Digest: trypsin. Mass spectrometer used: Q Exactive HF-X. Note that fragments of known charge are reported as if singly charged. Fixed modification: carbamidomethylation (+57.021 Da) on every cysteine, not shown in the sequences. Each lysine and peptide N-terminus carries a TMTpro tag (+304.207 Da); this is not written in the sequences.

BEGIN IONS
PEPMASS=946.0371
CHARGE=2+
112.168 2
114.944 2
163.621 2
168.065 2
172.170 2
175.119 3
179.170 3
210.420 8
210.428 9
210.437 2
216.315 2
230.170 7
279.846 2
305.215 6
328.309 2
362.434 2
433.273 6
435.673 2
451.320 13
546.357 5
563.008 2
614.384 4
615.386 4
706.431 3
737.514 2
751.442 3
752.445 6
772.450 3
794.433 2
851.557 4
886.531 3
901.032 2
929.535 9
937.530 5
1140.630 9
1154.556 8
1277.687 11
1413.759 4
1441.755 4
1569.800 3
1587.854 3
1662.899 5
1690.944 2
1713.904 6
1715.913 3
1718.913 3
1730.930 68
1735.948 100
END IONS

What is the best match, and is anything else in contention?
KNCEHYK - secure

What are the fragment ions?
{"451.320": "y1", "1277.687": "b5", "1140.630": "b4", "1154.556": "y6", "305.215": "whole tag", "937.530": "p-NH3++", "614.384": "y2", "851.557": "b2", "751.442": "y3", "737.514": "b1"}

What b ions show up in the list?
b1, b2, b4 and b5.

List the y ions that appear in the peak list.
y1, y2, y3 and y6.

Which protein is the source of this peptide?
Serum albumin B-like (LOC112542815, A0A9F5J8J5), residues 141 to 147.